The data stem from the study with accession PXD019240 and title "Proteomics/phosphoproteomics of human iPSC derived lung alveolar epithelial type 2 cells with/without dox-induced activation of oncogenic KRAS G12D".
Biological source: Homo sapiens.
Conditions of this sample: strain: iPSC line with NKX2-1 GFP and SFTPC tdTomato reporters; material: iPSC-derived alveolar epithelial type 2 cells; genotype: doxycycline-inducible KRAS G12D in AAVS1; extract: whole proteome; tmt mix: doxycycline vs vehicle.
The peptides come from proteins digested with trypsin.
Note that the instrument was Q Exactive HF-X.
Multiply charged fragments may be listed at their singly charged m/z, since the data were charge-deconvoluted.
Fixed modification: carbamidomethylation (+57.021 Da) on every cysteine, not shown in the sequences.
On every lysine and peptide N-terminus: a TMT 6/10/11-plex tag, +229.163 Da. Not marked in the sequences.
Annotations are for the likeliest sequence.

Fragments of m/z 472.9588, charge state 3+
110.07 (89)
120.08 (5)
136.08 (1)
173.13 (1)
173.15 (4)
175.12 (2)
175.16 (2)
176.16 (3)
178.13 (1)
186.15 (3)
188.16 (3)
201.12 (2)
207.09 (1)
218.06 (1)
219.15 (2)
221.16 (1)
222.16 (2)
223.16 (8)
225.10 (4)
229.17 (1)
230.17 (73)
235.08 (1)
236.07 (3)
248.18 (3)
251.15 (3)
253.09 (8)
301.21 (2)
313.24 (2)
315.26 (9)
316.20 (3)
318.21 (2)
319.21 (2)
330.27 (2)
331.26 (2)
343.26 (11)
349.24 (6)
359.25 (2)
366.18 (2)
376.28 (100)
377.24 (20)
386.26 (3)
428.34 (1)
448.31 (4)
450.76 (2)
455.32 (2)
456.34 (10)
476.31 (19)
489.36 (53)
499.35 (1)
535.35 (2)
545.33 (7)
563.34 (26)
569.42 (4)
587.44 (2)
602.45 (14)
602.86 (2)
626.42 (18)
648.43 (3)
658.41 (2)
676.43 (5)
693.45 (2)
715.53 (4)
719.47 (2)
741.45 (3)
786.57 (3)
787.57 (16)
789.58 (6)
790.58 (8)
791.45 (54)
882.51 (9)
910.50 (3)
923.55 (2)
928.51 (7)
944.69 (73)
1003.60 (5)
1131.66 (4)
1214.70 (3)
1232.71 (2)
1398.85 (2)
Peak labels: y1 +K 376.28, y2 +I 489.36, y3 +H 626.42, y4 +D 741.45, b1 +F 377.24, b2 +V 476.31, b3 +S 563.34, b4 +L 676.43, b5 +D 791.45, b6 +H 928.51, y1-NH3 359.25, y6-H2O 923.55, b3-H2O 545.33, b4-H2O 658.41, b6-H2O 910.50, a1 349.24, a2 448.31, a3 535.35, a4 648.43, internal SL-CO 173.13, internal SL 201.12, internal HI-CO 223.16, internal DH-CO 225.10, internal HI 251.15, internal DH 253.09, internal LDH 366.18, imm H 110.07, imm F 120.08, tag ion 230.17
Peptide matches:
  FVSLDHIK	0.99
Formula: C61[13C]8H111N13[15N]2O16 | Calculated mass: 1415.8542 Da | Share of listed intensity explained: 68% | Backbone bonds with an ion: 7 of 7 | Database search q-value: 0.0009 | From protein: DNA excision repair protein ERCC-6-like (ERCC6L, Q2NKX8) | Organism: Homo sapiens